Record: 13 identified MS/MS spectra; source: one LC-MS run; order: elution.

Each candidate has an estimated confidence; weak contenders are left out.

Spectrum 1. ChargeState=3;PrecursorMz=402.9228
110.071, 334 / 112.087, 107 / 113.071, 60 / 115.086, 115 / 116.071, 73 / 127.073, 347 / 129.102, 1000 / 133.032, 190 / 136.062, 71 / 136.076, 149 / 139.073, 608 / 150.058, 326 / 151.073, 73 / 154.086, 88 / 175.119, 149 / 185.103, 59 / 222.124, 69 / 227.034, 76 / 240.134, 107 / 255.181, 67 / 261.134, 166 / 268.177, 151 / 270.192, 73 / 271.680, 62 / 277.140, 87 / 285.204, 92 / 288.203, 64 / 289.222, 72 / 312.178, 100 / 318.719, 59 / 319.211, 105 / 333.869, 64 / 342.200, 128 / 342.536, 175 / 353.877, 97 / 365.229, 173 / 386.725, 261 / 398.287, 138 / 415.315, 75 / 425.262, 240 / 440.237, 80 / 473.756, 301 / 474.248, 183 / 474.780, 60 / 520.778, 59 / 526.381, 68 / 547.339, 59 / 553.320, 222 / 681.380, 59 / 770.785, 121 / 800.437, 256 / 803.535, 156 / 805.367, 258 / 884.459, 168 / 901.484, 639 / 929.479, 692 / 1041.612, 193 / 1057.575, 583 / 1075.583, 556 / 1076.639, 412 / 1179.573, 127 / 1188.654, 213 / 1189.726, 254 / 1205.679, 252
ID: KRLKQQHRI - 90%
Precursor mass error: -0.3 ppm
Organism: Homo sapiens
Marked peaks: 110.071: imm H; 425.262: y3; 553.320: y4; 268.177: b2-NH3; 398.287: b3; 112.087: imm R-NH3; 319.211: b5-NH3²⁺; 285.204: b2; 270.192: y2-H2O; 526.381: b4; 255.181: b4-NH3²⁺; 288.203: y2; 318.719: b5-H2O²⁺; 681.380: y5

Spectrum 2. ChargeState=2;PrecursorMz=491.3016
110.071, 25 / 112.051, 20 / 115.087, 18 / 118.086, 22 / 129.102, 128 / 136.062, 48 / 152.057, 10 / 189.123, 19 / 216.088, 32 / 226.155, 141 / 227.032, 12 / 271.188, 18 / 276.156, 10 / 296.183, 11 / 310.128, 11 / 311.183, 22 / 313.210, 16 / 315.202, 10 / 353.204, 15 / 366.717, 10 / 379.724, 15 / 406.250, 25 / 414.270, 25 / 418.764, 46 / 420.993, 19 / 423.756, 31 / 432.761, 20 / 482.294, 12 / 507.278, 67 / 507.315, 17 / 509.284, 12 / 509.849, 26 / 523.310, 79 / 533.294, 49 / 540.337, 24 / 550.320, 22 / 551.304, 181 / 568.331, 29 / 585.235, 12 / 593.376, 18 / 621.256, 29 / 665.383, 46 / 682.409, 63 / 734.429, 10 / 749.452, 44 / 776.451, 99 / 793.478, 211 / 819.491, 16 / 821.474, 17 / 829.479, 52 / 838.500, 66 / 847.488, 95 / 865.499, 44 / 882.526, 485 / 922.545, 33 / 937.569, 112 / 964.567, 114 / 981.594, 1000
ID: RRGPTPKAV - 99%
Precursor mass error: +0.7 ppm
Organism: Homo sapiens
Marked peaks: 981.594: prec; 793.478: b7; 551.304: b5-NH3; 776.451: b7-NH3; 847.488: b8-NH3; 665.383: b6; 423.756: b8-H2O²⁺; 568.331: b5; 414.270: y4; 540.337: a5; 550.320: b5-H2O; 311.183: int(RGP); 118.086: y1; 432.761: b8²⁺; 189.123: y2; 313.210: b2; 353.204: b3-NH3; 482.294: prec-H2O²⁺; 296.183: b2-NH3; 276.156: b5-NH3²⁺

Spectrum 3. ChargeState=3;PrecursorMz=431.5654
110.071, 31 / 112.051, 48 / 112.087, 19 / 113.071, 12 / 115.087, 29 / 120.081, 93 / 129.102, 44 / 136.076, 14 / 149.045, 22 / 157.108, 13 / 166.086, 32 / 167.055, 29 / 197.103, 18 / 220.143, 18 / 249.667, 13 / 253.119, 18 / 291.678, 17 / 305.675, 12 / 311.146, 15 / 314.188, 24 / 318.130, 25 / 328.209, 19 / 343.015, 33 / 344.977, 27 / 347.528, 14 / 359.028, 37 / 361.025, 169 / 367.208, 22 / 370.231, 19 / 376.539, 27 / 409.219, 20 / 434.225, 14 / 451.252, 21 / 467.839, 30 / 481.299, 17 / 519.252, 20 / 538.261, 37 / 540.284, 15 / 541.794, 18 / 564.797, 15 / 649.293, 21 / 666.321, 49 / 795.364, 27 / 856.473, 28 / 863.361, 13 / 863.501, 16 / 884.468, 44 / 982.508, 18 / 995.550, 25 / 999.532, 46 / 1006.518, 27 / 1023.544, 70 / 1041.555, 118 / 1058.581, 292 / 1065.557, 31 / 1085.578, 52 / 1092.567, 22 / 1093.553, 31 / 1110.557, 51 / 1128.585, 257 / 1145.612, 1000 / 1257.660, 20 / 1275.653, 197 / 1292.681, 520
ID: GRRKEQERSF - 90%
Precursor mass error: -0.1 ppm
Organism: Homo sapiens
Marked peaks: 1292.681: prec; 120.081: imm F; 1023.544: b8-NH3; 666.321: y5; 884.468: b7; 538.261: y4; 166.086: y1; 856.473: a7; 795.364: y6; 314.188: b5²⁺; 649.293: y5-NH3; 409.219: y3; 112.087: imm R-NH3; 370.231: b3; 197.103: b2-NH3; 253.119: y2; 481.299: b4-NH3; 540.284: y8²⁺; 434.225: b7-NH3²⁺; 249.667: b4²⁺; 305.675: b5-NH3²⁺

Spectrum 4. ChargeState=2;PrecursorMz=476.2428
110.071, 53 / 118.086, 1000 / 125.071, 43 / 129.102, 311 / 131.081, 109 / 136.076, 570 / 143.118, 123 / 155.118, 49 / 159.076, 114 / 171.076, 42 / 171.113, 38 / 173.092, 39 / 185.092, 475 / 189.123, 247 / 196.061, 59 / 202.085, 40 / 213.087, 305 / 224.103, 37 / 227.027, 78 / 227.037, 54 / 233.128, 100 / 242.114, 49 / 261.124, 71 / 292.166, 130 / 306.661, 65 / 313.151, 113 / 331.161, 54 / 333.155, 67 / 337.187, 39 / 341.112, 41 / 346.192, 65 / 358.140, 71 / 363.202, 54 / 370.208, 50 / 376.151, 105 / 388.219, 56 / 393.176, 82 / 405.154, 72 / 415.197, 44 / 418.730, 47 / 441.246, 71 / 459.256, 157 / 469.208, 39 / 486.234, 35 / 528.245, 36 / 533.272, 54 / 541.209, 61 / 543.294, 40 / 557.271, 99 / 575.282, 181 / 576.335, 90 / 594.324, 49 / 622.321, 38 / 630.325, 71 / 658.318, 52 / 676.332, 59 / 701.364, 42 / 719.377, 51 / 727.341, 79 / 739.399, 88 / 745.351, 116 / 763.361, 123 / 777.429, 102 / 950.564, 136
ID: DPYKATSAV - 99%
Precursor mass error: +0.1 ppm
Organism: Homo sapiens
Marked peaks: 118.086: y1; 136.076: imm Y; 185.092: a2; 213.087: b2; 189.123: y2; 575.282: b5; 292.166: int(YK); 763.361: b7; 745.351: b7-H2O; 159.076: int(SA); 131.081: int(SA-CO); 376.151: b3; 233.128: int(PY-CO); 557.271: b5-H2O; 576.335: y6; 739.399: y7; 358.140: b3-H2O; 261.124: int(PY); 676.332: b6; 388.219: int(KATS); 331.161: int(ATSA); 363.202: int(YKA); 658.318: b6-H2O; 418.730: y8²⁺; 173.092: int(AT); 171.113: y2-H2O; 486.234: b4-H2O

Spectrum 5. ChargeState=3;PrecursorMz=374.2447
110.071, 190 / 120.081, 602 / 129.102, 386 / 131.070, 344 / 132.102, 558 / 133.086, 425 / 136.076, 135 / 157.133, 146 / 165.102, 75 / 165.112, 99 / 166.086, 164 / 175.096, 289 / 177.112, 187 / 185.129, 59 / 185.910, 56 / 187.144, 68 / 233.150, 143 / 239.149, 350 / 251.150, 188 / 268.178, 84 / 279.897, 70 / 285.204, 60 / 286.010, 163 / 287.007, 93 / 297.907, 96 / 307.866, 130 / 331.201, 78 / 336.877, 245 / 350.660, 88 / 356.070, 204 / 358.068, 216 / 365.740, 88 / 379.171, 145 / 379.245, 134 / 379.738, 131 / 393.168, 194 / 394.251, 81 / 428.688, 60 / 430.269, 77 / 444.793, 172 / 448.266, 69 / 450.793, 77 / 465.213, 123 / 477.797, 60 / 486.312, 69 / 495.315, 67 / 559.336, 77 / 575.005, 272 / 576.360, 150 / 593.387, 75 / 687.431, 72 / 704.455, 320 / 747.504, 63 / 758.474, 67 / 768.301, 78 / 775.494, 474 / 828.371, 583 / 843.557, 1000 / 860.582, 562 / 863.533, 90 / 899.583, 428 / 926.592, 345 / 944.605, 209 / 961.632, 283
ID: KRYKKAITL - 99%
Precursor mass error: -0.5 ppm
Organism: Homo sapiens
Marked peaks: 132.102: y1; 775.494: b6; 704.455: b5; 444.793: b7²⁺; 576.360: b4; 233.150: y2; 136.076: imm Y; 379.245: b6-H2O²⁺; 379.738: b6-NH3²⁺; 268.178: b2-NH3; 559.336: b4-NH3; 687.431: b5-NH3; 486.312: b8-H2O²⁺; 448.266: b3; 758.474: b6-NH3; 495.315: b8²⁺; 747.504: a6; 285.204: b2

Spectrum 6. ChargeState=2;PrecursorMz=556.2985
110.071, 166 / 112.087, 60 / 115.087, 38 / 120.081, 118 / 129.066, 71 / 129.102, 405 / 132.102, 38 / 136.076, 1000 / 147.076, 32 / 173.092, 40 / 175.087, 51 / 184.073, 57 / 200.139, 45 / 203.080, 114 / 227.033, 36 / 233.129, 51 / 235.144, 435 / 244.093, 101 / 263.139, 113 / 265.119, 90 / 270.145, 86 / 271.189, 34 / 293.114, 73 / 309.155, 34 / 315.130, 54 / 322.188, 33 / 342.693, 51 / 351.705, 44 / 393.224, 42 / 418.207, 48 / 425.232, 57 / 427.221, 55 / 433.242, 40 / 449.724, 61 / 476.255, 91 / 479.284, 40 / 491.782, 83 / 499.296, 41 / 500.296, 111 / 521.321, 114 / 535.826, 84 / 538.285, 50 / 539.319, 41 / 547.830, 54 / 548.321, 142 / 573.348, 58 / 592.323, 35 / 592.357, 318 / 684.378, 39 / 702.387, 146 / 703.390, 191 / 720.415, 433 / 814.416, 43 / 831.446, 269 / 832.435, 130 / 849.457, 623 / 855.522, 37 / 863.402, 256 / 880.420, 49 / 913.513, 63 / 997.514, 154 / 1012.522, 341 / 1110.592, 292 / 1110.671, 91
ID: VYEQAKARF - 99%
Precursor mass error: +0.2 ppm
Organism: Homo sapiens
Marked peaks: 136.076: imm Y; 849.457: y7; 235.144: a2; 720.415: y6; 1012.522: y8; 592.357: y5; 831.446: y7-H2O; 703.390: y6-NH3; 832.435: y7-NH3; 120.081: imm F; 521.321: y4; 263.139: b2; 265.119: int(YE-CO); 293.114: int(YE); 112.087: imm R-NH3; 425.232: y7²⁺; 200.139: int(AK); 393.224: y3; 322.188: y2

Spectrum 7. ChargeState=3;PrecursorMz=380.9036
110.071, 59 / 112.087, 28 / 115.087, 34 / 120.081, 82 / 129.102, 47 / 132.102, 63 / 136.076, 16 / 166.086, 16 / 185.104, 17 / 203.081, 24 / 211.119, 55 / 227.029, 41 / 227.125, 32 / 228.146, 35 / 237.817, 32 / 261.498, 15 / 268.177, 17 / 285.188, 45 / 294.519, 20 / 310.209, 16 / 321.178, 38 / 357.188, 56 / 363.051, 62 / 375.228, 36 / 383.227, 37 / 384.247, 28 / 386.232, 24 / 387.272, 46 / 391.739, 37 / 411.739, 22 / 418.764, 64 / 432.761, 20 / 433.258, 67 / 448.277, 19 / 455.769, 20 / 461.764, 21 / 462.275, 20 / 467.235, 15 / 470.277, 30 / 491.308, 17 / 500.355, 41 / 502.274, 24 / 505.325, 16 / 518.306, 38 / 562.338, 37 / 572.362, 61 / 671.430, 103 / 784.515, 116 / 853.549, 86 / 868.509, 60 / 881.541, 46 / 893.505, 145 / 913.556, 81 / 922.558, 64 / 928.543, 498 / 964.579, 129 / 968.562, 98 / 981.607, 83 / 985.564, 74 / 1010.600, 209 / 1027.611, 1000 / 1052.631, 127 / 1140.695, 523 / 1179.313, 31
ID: AREQRLRVL - 99%
Precursor mass error: +0.2 ppm
Organism: Homo sapiens
Marked peaks: 1140.695: prec; 893.505: b7-NH3; 1052.631: y8-NH3; 784.515: y6; 913.556: y7; 132.102: y1; 357.188: b3; 211.119: b2-NH3; 387.272: y3; 500.355: y4; 321.178: b5²⁺; 375.228: prec-NH3³⁺; 228.146: b2; 384.247: y6-NH3²⁺; 112.087: imm R-NH3; 455.769: b7²⁺; 448.277: y7-H2O²⁺; 467.235: b4-H2O

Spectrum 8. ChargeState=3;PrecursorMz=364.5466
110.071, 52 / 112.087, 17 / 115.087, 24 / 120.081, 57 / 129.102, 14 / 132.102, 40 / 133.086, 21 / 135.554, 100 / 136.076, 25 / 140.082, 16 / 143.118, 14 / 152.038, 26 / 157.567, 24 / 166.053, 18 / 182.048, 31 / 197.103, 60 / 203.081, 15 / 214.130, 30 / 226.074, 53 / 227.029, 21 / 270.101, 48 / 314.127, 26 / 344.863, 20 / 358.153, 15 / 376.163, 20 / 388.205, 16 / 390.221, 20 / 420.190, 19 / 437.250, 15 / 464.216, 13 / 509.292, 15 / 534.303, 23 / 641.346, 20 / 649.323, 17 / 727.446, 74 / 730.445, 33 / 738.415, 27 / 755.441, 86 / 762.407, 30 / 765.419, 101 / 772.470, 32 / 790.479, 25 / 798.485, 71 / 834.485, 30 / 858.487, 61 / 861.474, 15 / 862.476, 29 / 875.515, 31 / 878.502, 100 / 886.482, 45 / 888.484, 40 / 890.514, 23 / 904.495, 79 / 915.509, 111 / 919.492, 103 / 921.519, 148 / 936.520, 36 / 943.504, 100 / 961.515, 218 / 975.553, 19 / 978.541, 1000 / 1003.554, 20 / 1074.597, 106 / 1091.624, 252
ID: GRVFRRMGL - 99%
Precursor mass error: -0.2 ppm
Organism: Homo sapiens
Marked peaks: 1091.624: prec; 878.502: y7; 943.504: b8-NH3; 755.441: b6-NH3; 197.103: b2-NH3; 120.081: imm F; 886.482: b7-NH3; 132.102: y1; 772.470: b6; 762.407: y6-NH3; 214.130: b2; 390.221: y6²⁺; 112.087: imm R-NH3; 861.474: y7-NH3; 509.292: y8-NH3²⁺

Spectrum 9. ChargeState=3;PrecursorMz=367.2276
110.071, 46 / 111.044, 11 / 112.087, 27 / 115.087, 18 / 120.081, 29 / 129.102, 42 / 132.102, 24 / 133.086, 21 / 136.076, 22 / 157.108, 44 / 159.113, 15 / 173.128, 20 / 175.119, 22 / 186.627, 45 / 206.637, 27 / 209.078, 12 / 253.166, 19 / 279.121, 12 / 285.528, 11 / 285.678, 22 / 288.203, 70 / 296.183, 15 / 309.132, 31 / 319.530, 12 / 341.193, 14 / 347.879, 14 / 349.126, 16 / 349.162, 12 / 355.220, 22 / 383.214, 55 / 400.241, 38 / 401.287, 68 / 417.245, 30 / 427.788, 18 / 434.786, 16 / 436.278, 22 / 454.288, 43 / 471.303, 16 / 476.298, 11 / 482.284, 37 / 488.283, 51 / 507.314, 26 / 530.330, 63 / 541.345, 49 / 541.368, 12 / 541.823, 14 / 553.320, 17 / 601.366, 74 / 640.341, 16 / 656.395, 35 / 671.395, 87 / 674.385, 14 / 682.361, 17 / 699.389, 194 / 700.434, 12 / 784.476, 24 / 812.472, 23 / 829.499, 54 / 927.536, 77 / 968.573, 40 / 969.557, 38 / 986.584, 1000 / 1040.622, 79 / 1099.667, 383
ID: RRSVAELRL - 99%
Precursor mass error: -1.1 ppm
Organism: Homo sapiens
Marked peaks: 1099.667: prec; 699.389: b6; 671.395: a6; 601.366: y5; 288.203: y2; 401.287: y3; 530.330: y4; 383.214: b3-NH3; 157.108: b2²⁺; 968.573: b8; 400.241: b3; 482.284: b4-NH3; 112.087: imm R-NH3; 132.102: y1; 784.476: a7; 812.472: b7; 285.678: b5²⁺; 553.320: b5-NH3; 682.361: b6-NH3; 296.183: b2-NH3; 341.193: b6-H2O²⁺; 700.434: y6

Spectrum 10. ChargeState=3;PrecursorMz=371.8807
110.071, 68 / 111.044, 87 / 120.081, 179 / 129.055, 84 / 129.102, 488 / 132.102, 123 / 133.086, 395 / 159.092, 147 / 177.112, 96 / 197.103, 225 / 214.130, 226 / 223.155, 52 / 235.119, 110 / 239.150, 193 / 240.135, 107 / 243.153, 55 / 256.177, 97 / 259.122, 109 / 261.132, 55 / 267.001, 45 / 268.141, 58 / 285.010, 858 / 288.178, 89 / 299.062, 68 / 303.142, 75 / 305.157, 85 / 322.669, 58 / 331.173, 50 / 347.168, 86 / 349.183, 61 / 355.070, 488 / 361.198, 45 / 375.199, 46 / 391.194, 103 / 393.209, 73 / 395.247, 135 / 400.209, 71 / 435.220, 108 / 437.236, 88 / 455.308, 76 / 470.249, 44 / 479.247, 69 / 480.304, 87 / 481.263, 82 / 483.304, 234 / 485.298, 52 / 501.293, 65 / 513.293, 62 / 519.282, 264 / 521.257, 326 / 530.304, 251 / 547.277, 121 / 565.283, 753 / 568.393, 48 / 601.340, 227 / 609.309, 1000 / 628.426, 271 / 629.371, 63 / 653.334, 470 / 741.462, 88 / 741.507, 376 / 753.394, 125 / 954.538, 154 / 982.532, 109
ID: GRWLAGRAGGL - 90%
Precursor mass error: -0.0 ppm
Organism: Homo sapiens
Marked peaks: 530.304: y6; 601.340: y7; 214.130: b2; 197.103: b2-NH3; 954.538: a10; 159.092: imm W; 132.102: y1; 982.532: b10; 400.209: b3; 513.293: b4; 485.298: a4

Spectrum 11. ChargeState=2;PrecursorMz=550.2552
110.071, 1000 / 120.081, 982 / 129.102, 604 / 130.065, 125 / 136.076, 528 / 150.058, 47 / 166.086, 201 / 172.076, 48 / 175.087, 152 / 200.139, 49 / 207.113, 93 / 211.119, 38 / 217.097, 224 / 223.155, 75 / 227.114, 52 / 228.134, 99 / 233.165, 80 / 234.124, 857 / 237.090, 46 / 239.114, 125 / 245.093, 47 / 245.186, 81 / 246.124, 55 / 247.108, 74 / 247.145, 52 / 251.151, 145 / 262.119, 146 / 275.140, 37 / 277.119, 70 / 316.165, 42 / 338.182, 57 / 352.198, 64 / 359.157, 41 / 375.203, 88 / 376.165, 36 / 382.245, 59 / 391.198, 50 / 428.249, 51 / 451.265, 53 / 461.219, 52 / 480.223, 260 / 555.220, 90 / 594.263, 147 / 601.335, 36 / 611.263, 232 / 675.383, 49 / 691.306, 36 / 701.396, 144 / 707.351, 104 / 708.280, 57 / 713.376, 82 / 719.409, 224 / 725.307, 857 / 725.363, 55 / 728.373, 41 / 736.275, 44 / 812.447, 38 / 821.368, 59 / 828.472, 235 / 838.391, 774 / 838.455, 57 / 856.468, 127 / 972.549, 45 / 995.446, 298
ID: NFLNMSRSM - 99%
Precursor mass error: +0.7 ppm
Organism: Homo sapiens
Marked peaks: 120.081: imm F; 234.124: a2; 725.307: y6; 838.391: y7; 480.223: y4; 611.263: y5; 262.119: b2; 228.134: int(LN); 375.203: b3; 821.368: y7-NH3; 708.280: y6-NH3; 200.139: int(LN-CO); 150.058: y1; 245.093: b2-NH3; 237.090: y2; 376.165: y3-NH3
Probably co-isolated: KYNLVTHIL (2+), giving 245.186: y2; 382.245: y3; 719.409: b6; 856.468: b7; 972.549: y8

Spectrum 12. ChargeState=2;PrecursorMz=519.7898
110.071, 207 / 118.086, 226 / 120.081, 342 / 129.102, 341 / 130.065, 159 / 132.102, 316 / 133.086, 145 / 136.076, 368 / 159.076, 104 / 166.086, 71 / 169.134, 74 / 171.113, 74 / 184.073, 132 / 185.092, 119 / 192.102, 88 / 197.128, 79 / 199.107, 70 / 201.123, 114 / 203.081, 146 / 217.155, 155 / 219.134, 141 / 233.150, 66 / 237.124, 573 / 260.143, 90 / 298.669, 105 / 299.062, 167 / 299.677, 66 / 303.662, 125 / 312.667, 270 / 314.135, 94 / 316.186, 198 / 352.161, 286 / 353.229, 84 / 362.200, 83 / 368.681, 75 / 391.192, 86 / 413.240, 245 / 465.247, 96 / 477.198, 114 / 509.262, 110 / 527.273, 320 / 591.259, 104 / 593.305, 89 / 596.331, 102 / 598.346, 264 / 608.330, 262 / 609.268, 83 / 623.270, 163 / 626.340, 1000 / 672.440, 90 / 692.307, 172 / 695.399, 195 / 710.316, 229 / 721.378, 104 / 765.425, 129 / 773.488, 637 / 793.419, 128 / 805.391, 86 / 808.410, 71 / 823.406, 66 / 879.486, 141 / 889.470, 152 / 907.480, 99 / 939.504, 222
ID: VPRWSPPSI - 99%
Precursor mass error: -0.7 ppm
Organism: Homo sapiens
Marked peaks: 626.340: b5; 527.273: int(PRWS); 132.102: y1; 598.346: a5; 608.330: b5-H2O; 413.240: y4; 939.504: y8; 316.186: y3; 889.470: b8-H2O; 879.486: a8; 219.134: y2; 201.123: y2-H2O; 721.378: int(PRWSPP); 907.480: b8; 353.229: b3; 362.200: b6²⁺; 197.128: b2; 169.134: a2

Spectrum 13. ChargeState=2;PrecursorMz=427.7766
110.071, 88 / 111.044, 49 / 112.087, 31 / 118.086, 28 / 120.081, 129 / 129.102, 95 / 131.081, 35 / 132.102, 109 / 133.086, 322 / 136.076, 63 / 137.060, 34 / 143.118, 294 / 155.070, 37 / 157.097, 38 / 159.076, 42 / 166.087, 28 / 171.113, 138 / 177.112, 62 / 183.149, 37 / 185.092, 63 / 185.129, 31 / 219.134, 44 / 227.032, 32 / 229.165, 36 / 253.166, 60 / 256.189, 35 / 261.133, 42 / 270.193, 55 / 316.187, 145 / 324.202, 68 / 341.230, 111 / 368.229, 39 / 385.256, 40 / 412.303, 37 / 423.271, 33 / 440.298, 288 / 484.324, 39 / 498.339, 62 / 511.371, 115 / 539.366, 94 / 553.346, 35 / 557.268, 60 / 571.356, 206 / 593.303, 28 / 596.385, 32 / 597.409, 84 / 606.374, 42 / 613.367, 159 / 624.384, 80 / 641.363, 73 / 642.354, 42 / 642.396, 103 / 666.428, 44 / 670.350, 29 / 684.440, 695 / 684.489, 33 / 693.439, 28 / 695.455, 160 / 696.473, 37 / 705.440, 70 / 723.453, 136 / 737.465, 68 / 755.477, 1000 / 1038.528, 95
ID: VALRVPSI - 98%
Precursor mass error: +0.1 ppm
Organism: Homo sapiens
Marked peaks: 755.477: y7; 684.440: y6; 143.118: a2; 440.298: b4; 571.356: y5; 695.455: a7; 316.187: y3; 171.113: b2; 723.453: b7; 511.371: a5; 341.230: int(ALR); 132.102: y1; 539.366: b5; 705.440: b7-H2O; 737.465: y7-H2O; 185.092: int(PS); 270.193: int(LR); 219.134: y2; 666.428: y6-H2O; 157.097: int(PS-CO); 412.303: a4; 553.346: y5-H2O; 423.271: b4-NH3; 185.129: int(AL); 112.087: imm R-NH3

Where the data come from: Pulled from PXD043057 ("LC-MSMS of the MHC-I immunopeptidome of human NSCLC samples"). The sample was obtained from Homo sapiens. Sample conditions: material: lung tumor tissue; clinical group: non-small cell lung carcinoma; extract: MHC class I immunoprecipitation (W6/32), eluted peptides. The samples were not digested with a protease. Measured on orbitrap.